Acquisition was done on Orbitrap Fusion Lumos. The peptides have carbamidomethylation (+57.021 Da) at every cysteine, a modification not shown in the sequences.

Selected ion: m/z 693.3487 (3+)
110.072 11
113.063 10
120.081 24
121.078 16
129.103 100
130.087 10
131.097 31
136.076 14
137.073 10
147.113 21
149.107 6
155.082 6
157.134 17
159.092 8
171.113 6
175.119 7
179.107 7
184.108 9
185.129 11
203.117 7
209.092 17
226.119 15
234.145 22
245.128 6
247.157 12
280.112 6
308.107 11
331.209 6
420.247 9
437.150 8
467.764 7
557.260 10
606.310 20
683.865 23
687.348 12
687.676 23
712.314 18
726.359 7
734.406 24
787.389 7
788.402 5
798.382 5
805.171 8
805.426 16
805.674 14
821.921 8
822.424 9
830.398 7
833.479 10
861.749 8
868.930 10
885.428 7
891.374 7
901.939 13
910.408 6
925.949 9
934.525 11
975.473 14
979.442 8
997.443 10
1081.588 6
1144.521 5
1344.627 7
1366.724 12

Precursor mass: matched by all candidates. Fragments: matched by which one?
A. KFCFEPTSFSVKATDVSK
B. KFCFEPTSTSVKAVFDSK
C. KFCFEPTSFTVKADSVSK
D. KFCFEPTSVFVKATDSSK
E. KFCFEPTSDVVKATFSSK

C, which is KFCFEPTSFTVKADSVSK. Matches among the b and y ions: 14 for A, 11 for B, 19 for C, 11 for D and 11 for E.

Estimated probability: 0.99
Fragment annotation: 120.081 Imm-F; 129.103 y1-H2O; 130.087 y1-NH3; 147.113 y1; 234.145 y2; 420.247 y4; 437.150 int. CFE; 467.764 y9^2; 606.310 y6; 683.865 y13^2; 687.348 prec-H2O^3; 687.676 prec-NH3^3; 712.314 b5; 734.406 y7; 821.921 y15^2; 822.424 y15^2 M+1; 833.479 y8; 901.939 y16^2; 910.408 b7; 934.525 y9; 975.473 y17^2; 979.442 b8-H2O; 997.443 b8; 1081.588 y10; 1144.521 b9; 1344.627 b11; 1366.724 y13